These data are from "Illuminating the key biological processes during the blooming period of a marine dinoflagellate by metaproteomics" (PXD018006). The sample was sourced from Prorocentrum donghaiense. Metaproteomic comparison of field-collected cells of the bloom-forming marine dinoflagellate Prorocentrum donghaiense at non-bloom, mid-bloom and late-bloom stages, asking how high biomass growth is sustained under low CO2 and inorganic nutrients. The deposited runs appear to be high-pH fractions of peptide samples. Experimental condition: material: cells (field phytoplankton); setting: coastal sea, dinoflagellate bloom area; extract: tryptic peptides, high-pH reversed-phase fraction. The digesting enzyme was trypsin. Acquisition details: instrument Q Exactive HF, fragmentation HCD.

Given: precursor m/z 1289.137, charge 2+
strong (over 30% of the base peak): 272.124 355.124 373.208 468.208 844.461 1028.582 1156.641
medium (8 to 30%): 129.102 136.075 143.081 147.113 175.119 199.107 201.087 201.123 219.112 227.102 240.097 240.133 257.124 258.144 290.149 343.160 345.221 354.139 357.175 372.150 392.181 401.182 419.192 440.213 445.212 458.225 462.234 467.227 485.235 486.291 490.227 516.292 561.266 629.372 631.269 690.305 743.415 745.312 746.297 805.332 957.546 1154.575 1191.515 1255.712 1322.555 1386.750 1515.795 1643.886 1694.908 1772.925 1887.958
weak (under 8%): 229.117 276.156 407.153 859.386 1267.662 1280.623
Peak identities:
y1	147.113
y2	276.156
y3	373.208
y4	486.291
y9	1154.575
y10	1267.662
b2	257.124
b3	372.150
b4	485.235
y1-H2O	129.102
y2-H2O	258.144
b2-NH3	240.097
b3-H2O	354.139
b3-NH3	355.124
b4-H2O	467.227
b4-NH3	468.208
b5-NH3	631.269
b6-H2O	745.312
b6-NH3	746.297
b7-NH3	859.386
prec-NH3++	1280.623
internal-QDL	357.175
internal-DLY	392.181
internal-YQN[Deamidated]	407.153
imm Y	136.075
Best hit: QQDLYDISAYILYQN[Deamidated]YVIPEK
Confidence: weak, 55%
Also possible: QQDLYDISAYILYQ[Deamidated]NYVIPEK (very weak, 30%)